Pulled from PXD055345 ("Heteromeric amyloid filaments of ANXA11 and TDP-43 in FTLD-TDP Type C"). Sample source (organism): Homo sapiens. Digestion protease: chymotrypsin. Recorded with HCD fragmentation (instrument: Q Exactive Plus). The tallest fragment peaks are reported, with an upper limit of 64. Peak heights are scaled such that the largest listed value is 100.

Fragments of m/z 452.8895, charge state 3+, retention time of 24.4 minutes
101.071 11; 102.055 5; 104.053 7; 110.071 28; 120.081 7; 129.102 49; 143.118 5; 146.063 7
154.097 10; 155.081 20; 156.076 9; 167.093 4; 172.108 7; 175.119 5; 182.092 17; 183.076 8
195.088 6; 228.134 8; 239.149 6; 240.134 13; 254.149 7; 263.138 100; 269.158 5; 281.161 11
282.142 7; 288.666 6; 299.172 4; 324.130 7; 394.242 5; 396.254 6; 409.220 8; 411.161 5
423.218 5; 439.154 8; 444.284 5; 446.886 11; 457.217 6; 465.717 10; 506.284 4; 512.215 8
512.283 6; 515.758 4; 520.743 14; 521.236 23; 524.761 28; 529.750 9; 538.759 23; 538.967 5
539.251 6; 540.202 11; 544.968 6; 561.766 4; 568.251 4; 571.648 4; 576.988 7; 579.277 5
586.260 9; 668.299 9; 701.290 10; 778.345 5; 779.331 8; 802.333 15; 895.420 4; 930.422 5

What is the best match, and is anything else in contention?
{"QAVQKTDEGHPF": "85%", "QAVQKSEEGHPF": "15%"}

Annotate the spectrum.
mz,ion
101.071,a(1)
102.055,E immonium
110.071,H immonium
120.081,F immonium
167.093,int(GH-CO)
172.108,a(2)
182.092,b(2)-H2O
183.076,b(2)-NH3
195.088,int(GH)
228.134,int(VQ)
263.138,y(2)
269.158,b(5)-H2O 2+
281.161,b(3)-H2O
282.142,b(3)-NH3
299.172,b(3)
324.130,int(EGH)
409.220,b(4)-H2O
439.154,int(DEGH)
446.886,prec-H2O 3+
457.217,y(4)
465.717,y(8) 2+
520.743,y(9)-H2O 2+
521.236,y(9)-NH3 2+
529.750,y(9) 2+
538.759,b(10)-H2O 2+
539.251,b(10)-NH3 2+
568.251,y(5)-H2O
579.277,y(10) 2+
586.260,y(5)
701.290,y(6)
802.333,y(7)
930.422,y(8)

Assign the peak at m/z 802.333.
The identity of the m/z 802.333 peak is y(7): the last 7 residues (TDEGHPF), charge 1+.

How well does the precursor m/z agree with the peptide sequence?
The theoretical value, m/z 452.8896, yields a relative error of -0.2 ppm.

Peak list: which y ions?
y2, y4, y5, y6, y7, y8, y9 and y10.